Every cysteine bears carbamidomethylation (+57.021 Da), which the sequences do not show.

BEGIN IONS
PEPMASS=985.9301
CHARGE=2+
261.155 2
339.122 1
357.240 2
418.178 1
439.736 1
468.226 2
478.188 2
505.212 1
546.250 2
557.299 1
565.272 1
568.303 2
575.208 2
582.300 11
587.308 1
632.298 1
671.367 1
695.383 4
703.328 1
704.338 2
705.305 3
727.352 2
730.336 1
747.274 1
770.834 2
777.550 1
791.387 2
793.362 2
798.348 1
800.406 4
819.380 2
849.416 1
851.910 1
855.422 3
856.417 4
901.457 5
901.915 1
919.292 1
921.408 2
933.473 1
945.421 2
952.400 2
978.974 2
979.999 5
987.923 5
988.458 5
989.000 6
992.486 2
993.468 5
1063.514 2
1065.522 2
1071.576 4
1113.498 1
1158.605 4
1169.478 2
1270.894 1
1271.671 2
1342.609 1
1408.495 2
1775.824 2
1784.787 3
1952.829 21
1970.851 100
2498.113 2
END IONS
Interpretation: EGAEGWDYAHCLPYFR (very likely, 90%)
Modifications: only the fixed ones | Share of listed intensity explained: 48% | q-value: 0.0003 | Species: Mus musculus | Precursor neutral mass: 1969.846 Da
Ions assigned:
m/z 582.30: y_4
m/z 695.38: y_5
m/z 855.42: y_6
m/z 992.49: y_7
m/z 1063.51: y_8
m/z 1784.79: y_14
m/z 921.41: y_15^2+
m/z 468.23: y_3-17
m/z 565.27: y_4-17
m/z 1970.85: p

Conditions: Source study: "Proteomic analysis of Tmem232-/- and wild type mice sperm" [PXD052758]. Derived from Mus musculus. Sample details: material: sperm from caudal epididymis; time: 8 weeks old; multiplexed genotypes: Tmem232 knockout and wild type. Proteolysis: trypsin. These spectra were measured on timsTOF Pro. Processing: isotope clusters collapsed and converted to charge 1; other peaks left as measured.